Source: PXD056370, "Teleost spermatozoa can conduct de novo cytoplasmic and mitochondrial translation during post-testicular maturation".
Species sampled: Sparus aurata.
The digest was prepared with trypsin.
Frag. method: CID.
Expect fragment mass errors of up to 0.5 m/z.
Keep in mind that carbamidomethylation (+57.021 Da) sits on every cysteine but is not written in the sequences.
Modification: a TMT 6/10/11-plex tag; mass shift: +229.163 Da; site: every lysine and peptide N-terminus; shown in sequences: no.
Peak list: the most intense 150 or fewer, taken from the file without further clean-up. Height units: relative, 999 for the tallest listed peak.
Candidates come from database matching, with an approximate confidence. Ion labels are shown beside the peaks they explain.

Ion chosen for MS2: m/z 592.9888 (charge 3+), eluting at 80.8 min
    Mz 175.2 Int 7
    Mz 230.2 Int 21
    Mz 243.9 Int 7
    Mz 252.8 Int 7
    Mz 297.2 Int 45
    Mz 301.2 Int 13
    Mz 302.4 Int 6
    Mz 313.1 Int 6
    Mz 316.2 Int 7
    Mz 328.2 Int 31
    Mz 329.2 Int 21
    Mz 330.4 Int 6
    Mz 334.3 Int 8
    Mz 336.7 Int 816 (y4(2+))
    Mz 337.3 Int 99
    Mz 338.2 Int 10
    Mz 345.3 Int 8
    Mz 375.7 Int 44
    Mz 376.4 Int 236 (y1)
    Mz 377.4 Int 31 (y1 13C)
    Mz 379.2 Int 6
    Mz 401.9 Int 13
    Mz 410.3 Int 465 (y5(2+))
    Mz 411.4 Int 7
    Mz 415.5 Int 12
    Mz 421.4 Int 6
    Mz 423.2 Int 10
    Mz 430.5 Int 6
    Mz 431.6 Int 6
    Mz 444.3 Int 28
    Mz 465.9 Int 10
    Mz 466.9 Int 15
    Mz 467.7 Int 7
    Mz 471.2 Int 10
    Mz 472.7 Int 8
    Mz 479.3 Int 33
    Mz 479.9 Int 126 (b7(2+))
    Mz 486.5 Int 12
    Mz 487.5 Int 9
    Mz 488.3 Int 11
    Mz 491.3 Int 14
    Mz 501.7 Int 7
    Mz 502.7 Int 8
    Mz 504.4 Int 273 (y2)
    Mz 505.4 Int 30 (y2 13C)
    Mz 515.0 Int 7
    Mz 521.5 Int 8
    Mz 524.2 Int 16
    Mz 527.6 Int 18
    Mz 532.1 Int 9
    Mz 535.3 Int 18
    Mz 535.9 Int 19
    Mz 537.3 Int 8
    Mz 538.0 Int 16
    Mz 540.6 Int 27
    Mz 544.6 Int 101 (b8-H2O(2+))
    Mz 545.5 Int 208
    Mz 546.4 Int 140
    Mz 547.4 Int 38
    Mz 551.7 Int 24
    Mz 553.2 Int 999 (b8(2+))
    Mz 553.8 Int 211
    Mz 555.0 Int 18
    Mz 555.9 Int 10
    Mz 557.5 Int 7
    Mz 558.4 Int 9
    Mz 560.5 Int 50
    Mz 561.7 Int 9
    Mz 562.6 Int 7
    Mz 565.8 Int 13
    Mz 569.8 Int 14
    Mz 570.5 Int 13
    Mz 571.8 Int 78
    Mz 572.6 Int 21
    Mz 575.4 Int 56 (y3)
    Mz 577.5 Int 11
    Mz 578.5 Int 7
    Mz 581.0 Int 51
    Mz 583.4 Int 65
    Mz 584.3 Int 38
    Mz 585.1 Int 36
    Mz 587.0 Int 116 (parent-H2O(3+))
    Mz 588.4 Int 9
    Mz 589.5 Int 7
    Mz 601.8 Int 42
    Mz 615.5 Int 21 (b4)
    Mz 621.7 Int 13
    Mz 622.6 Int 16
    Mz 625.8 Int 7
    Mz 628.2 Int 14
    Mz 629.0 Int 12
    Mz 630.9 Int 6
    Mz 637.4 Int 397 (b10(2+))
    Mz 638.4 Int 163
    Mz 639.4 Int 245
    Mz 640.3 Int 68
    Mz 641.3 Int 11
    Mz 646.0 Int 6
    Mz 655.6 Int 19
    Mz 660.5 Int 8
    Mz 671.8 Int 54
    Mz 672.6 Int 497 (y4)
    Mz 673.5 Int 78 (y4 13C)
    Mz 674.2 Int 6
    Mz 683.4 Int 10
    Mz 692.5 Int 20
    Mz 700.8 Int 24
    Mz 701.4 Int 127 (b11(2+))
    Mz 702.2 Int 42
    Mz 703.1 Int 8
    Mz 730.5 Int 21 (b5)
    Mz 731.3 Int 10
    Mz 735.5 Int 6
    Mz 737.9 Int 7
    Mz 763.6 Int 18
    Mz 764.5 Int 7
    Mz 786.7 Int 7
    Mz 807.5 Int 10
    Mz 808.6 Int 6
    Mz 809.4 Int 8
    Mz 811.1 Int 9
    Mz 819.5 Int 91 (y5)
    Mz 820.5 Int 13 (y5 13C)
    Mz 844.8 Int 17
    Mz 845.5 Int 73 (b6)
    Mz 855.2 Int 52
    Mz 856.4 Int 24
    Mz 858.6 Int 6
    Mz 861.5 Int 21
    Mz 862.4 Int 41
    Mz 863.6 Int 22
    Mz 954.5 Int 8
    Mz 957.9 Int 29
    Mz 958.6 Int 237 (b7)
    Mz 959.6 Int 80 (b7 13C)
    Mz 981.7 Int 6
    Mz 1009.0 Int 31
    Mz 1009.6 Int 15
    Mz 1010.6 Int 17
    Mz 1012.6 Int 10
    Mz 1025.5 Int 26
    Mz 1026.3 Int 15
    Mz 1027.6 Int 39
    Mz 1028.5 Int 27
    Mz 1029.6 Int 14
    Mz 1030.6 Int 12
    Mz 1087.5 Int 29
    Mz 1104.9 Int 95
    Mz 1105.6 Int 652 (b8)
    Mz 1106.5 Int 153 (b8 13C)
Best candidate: GQSIDDIM(ox)PAQK
ID confidence: 99%
Formula: C70[13C]8H131N17[15N]2O25S | Calculated mass: 1775.9493 Da | Bonds covered: 8 of 11 | Species: Sparus aurata | Stretches of unproven order: G1-I4